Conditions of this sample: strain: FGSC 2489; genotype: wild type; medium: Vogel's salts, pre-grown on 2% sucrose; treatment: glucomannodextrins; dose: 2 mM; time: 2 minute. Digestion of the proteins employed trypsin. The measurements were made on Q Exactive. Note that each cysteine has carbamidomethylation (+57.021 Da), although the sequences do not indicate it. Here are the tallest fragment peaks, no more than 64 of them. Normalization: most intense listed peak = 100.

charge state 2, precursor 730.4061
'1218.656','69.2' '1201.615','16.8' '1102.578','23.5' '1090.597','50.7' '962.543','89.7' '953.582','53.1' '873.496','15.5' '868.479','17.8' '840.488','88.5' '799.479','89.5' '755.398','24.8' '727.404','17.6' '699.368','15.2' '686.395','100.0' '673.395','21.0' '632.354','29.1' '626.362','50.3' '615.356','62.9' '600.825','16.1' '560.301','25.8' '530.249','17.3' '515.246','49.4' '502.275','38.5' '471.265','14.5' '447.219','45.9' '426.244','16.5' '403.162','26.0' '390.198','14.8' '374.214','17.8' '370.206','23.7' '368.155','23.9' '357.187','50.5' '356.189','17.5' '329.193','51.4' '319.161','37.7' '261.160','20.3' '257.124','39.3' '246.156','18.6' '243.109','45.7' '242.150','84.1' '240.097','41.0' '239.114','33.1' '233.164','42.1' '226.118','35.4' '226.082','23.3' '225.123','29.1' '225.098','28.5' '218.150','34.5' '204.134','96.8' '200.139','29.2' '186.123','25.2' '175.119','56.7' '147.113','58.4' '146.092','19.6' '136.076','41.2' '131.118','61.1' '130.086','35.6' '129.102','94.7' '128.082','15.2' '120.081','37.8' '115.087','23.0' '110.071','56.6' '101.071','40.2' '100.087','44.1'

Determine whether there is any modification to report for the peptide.
No, none to report.

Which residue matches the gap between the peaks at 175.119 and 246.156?
The peaks are 71.037 apart, matching alanine (A) with residue mass 71.037.

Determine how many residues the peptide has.
12 residues long.

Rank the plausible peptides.
LQQQYLALQQAR
Match confidence: very high

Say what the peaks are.
175.119: y_1
246.156: y_2
374.214: y_3
502.275: y_4
615.356: y_5
686.395: y_6
799.479: y_7
962.543: y_8
1090.597: y_9
1218.656: y_10
242.150: b_2
370.206: b_3
357.187: y_3-NH3
225.123: b_2-NH3
101.071: immonium Q
136.076: immonium Y

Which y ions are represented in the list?
y1, y2, y3, y4, y5, y6, y7, y8, y9 and y10.

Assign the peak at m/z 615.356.
What appears at m/z 615.356 is y_5, namely the last 5 residues (LQQAR), charge 1+.